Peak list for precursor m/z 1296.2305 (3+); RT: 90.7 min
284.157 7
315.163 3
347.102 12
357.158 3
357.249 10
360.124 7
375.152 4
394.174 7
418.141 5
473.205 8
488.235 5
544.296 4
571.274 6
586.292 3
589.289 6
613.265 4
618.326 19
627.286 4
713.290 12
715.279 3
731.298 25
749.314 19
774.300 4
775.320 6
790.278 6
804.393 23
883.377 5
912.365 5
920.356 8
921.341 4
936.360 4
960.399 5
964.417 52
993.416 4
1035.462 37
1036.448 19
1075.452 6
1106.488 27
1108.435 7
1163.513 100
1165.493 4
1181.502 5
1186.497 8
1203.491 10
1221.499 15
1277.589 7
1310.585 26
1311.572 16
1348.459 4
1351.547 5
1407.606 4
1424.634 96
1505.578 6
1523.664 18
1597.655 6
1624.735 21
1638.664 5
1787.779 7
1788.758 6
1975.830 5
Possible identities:
1. LSTADTC(+57.02)PM(+15.99)DLSSQNWEFYTVNFGAAC(+57.02)GEC(+57.02)TIPK, confident, 99%
PTMs: carbamidomethylation on C7, oxidation on M9, carbamidomethylation on C27 and carbamidomethylation on C30
Molecular formula: C166H248N42O58S4
Calculated mass: 3885.6630 Da
Explained intensity: 76%
Bond coverage: 18 of 33
Organism: Sordaria macrospora
Assignments:
- b(3)-18, 284.157
- int(TVN), 315.163
- int(C(+57.02)GE), 347.102
- y(3), 357.249
- int(PM(+15.99)D), 360.124
- int(STAD), 375.152
- int(AC(+57.02)GE), 418.141
- int(PM(+15.99)DL), 473.205
- b(5), 488.235
- b(6)-18, 571.274
- b(6), 589.289
- y(5), 618.326
- b(7)-18, 731.298
- b(7), 749.314
- y(7), 804.393
- y(8), 964.417
- b(9), 993.416
- y(9), 1035.462
- y(10), 1106.488
- b(10), 1108.435
- y(11), 1163.513
- b(11)-18, 1203.491
- b(11), 1221.499
- y(12), 1310.585
- y(13)-17, 1407.606
- y(13), 1424.634
- b(14), 1523.664
- y(15), 1624.735
- y(16), 1787.779

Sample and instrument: Material from Sordaria macrospora was analysed. Proteolysis was carried out with trypsin.